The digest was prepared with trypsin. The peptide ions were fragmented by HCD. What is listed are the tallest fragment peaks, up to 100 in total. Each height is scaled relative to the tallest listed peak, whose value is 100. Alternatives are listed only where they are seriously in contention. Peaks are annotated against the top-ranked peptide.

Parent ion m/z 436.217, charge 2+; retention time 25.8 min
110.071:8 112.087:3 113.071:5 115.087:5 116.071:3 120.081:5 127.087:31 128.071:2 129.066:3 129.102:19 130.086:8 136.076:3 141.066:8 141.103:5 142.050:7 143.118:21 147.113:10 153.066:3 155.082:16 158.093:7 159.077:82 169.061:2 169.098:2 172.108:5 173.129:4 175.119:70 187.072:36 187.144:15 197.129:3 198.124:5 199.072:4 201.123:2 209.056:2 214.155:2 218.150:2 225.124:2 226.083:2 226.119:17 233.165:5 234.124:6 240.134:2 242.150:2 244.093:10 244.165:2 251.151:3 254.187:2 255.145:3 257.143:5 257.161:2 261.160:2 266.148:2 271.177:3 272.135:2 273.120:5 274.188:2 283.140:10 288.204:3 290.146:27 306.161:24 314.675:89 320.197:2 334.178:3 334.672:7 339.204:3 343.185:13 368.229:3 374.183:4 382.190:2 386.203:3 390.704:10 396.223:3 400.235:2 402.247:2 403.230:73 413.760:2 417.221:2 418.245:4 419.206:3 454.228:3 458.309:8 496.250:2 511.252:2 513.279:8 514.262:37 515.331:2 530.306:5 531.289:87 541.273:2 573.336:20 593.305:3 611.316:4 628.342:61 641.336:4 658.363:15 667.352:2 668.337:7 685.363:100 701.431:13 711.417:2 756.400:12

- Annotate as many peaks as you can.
  175.119 → y1 +R
290.146 → y2 +D
403.230 → y3 +I
531.289 → y4 +Q
266.148 → y4++
628.342 → y5 +P
314.675 → y5++
685.363 → y6 +G
343.185 → y6++
756.400 → y7 +A
187.072 → b2 +N[Deamidated]A
244.093 → b3 +G
158.093 → y1-NH3
272.135 → y2-H2O
273.120 → y2-NH3
386.203 → y3-NH3
513.279 → y4-H2O
514.262 → y4-NH3
257.143 → y4-H2O++
611.316 → y5-NH3
306.161 → y5-NH3++
667.352 → y6-H2O
668.337 → y6-NH3
334.178 → y6-H2O++
334.672 → y6-NH3++
169.061 → b2-H2O
226.083 → b3-H2O
159.077 → a2
127.087 → internal GP-CO
129.066 → internal AG
155.082 → internal GP
198.124 → internal PQ-CO
214.155 → internal QI-CO
226.119 → internal PQ
242.150 → internal QI
283.140 → internal GPQ
339.204 → internal PQI
396.223 → internal GPQI
454.228 → internal PQID
112.087 → imm R-NH3

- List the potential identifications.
  N[Deamidated]AGPQIDR
Confidence in the match: 99%

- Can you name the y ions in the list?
  y1, y2, y3, y4, y5, y6 and y7.